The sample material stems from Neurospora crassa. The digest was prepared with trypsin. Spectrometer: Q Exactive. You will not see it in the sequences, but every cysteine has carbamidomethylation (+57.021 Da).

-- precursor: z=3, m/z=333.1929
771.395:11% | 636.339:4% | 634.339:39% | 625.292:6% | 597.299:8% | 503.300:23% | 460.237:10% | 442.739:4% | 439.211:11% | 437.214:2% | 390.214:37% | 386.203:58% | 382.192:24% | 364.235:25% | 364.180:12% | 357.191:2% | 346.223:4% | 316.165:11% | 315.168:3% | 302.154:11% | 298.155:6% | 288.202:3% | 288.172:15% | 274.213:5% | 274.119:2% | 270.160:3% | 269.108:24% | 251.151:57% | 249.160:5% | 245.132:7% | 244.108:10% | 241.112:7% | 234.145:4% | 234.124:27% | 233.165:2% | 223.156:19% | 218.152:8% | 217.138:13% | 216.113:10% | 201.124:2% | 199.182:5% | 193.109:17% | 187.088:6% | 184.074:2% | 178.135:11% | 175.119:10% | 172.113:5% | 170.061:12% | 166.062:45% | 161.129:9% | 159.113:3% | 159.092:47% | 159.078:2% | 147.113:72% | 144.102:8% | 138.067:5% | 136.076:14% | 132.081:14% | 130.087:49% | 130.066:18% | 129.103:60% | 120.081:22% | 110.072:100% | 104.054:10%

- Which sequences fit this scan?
  1. IIHMIGWK 0.99

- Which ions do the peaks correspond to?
  immonium M	104.05
immonium H	110.07
y1-H2O	129.10
y1-NH3	130.09
y1	147.11
immonium W	159.09
a2	199.18
internal GW-CO	216.11
internal MI-CO	217.14
internal IH-CO	223.16
internal HM-CO	241.11
internal GW	244.11
internal MI	245.13
internal IH	251.15
internal HM	269.11
internal MIG	302.15
y2-NH3	316.17
b3-H2O	346.22
internal IGW	357.19
b3	364.24
internal IHM	382.19
y6^2	386.20
y3	390.21
internal HMIG	439.21
y4	503.30
y5	634.34
y6	771.40

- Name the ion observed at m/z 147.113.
  The peak at m/z 147.113 is y1: the last residue (K), charge 1+.

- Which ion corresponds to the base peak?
  Ion: immonium H. m/z: 110.072. Corresponds to the immonium ion of histidine.